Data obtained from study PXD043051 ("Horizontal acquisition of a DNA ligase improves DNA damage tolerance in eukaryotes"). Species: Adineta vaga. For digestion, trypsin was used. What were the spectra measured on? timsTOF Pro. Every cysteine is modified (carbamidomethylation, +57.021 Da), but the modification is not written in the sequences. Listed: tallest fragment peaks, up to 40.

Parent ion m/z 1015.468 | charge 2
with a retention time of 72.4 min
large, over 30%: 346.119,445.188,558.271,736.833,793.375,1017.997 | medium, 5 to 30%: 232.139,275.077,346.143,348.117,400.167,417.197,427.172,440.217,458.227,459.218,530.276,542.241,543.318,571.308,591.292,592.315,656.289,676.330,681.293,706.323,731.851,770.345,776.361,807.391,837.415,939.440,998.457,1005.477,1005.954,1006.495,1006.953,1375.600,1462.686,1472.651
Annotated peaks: none made
Best match: unidentified
Measured neutral mass: 2028.921 Da